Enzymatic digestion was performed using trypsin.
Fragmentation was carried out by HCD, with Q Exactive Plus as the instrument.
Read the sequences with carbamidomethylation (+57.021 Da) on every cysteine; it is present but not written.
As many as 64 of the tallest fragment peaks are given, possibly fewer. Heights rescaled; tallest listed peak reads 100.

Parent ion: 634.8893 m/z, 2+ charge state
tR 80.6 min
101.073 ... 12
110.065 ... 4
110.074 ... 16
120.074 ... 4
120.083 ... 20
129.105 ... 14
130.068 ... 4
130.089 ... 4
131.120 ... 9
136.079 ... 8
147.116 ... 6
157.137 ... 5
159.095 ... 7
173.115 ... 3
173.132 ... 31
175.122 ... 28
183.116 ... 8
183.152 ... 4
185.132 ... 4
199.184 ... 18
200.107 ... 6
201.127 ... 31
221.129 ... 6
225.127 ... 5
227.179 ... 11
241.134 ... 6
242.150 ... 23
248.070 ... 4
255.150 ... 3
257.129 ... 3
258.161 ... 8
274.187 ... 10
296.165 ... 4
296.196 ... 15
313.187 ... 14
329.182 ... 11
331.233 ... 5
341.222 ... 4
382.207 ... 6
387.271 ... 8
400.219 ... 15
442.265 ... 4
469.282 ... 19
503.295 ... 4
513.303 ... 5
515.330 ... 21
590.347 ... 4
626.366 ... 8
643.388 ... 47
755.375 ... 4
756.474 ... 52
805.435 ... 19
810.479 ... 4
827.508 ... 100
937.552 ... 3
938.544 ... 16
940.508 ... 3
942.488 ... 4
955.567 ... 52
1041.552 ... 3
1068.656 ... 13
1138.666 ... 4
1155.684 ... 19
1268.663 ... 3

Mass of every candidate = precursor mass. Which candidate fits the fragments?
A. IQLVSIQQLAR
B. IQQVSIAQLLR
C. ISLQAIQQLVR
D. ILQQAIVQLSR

The peptide is ISLQAIQQLVR (C).

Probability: 99%
Ions assigned:
274.187 y2
387.271 y3
515.330 y4
643.388 y5
756.474 y6
827.508 y7
955.567 y8
1068.656 y9
1155.684 y10
442.265 b4
513.303 b5
810.479 y7-NH3
938.544 y8-NH3
1138.666 y10-NH3
296.196 b3-H2O
242.150 int. LQ
313.187 int. LQA
329.182 int. SLQ
400.219 int. SLQA